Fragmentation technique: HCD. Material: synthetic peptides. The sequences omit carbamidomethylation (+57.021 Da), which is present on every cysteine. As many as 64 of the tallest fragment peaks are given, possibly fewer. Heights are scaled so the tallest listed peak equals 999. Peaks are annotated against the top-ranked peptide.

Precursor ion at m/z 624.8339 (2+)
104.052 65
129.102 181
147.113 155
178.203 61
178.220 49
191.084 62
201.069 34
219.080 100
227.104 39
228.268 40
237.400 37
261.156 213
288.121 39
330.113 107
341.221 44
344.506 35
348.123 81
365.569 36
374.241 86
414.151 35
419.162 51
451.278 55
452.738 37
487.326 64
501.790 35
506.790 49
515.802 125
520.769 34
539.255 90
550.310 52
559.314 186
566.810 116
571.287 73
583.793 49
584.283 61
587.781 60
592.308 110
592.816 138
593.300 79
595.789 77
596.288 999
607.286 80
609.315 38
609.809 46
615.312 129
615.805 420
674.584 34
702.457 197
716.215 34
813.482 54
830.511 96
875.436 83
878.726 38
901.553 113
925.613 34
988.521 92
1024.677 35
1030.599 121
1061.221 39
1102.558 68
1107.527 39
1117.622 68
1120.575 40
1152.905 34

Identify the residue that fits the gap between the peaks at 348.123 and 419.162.
The distance between the peaks is 71.039, which fits the residue mass of alanine (A), 71.037.

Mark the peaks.
147.113 → y1 +K
261.156 → y2 +N
374.241 → y3 +L
487.326 → y4 +L
702.457 → y6 +SK
830.511 → y7 +Q
901.553 → y8 +A
451.278 → y8²⁺
1030.599 → y9 +E
515.802 → y9²⁺
1117.622 → y10 +S
559.314 → y10²⁺
219.080 → b2 +MS
348.123 → b3 +E
419.162 → b4 +A
875.436 → b8
988.521 → b9 +L
1102.558 → b10 +N
129.102 → y1-H2O
813.482 → y7-NH3
506.790 → y9-H2O²⁺
550.310 → y10-H2O²⁺
201.069 → b2-H2O
330.113 → b3-H2O
191.084 → a2
288.121 → internal SEA
341.221 → internal LLN
104.052 → imm. M

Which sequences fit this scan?
1. MSEAQSKLLNK | 99%

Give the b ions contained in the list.
b2, b3, b4, b8, b9 and b10.

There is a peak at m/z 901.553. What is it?
m/z 901.553 is y8: the last 8 residues (AQSKLLNK), charge 1+.

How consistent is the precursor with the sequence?
The calculated m/z is 624.8345, so the error is -0.9 ppm.